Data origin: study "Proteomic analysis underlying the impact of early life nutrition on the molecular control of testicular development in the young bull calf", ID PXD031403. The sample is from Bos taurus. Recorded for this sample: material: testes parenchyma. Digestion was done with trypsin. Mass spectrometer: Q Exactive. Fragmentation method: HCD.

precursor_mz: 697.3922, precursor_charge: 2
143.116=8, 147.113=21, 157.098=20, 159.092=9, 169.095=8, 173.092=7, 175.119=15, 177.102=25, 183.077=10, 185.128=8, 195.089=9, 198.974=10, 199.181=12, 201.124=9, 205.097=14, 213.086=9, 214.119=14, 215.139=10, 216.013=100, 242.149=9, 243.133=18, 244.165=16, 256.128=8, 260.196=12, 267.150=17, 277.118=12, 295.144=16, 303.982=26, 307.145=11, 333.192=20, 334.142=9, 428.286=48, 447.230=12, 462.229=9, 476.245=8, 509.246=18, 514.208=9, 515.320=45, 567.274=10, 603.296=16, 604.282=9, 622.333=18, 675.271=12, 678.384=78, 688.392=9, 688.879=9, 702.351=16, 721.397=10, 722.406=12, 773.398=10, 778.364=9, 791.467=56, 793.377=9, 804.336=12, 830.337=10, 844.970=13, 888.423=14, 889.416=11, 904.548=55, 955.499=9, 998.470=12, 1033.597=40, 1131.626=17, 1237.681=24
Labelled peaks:
y(1) +K 147.113
y(2) +I 260.196
y(4) +PA 428.286
y(5) +S 515.320
y(6) +Y 678.384
y(7) +L 791.467
y(8) +L 904.548
y(9) +E 1033.597
y(11) +GF 1237.681
b(2) +GV 157.098
b(3) +G 214.119
precursor-H2O²⁺ 688.392
precursor-NH3²⁺ 688.879
int. SPA 256.128
int. GFE 334.142
Possible peptides: {"GVGFELLYSPAIK": "99%"}
Mods: none
Mass error: +3.3 ppm
Matched intensity: 39%
Bond coverage: 10 of 12
Protein match: Ribonuclease P protein subunit p30 (RPP30, Q3SZ21)
Taxon: Bos taurus
Measured neutral mass: 1392.770 Da
Residues whose order the peaks leave open: G1-V2, P10-A11
Likely interfering peptide: C[Carbamidomethyl]FIEEIPDETMVIGNYR/3 at m/z 695.99, with y(1) 175.119, y(4) 509.246, y(5) 622.333, y(6) 721.397, b(7) 889.416